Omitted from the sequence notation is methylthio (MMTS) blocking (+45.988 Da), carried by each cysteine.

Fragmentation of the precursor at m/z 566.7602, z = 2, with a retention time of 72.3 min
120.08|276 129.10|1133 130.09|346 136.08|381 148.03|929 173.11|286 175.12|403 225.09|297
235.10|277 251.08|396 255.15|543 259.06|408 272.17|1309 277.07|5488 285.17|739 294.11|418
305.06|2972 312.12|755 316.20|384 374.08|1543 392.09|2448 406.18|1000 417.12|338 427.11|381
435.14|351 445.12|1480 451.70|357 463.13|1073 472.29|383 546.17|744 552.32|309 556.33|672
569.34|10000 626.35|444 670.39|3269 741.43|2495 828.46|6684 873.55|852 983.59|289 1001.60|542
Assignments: {"175.12": "y1", "272.17": "y2", "472.29": "y4", "569.34": "y5", "285.17": "y5++", "670.39": "y6", "741.43": "y7", "828.46": "y8", "305.06": "b2", "392.09": "b3", "463.13": "b4", "255.15": "y2-NH3", "552.32": "y5-NH3", "374.08": "b3-H2O", "445.12": "b4-H2O", "546.17": "b5-H2O", "277.07": "a2", "435.14": "a4"}
Suggested sequence: (+26.02)-ECSATPTVPR, probability 0.90
Monoisotopic mass: 1131.5053 Da
Mass error: +0.5 ppm
Explained intensity: 79%
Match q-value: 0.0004
Protein match: Venom allergen/ancylostoma secreted protein-like 7 isoform 1 (G4XWX4)
Measured neutral mass: 1131.506 Da

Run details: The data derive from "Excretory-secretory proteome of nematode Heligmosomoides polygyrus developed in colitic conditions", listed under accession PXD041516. Species: Heligmosomoides polygyrus bakeri. Enzyme: trypsin. The instrument used was LTQ Orbitrap Elite.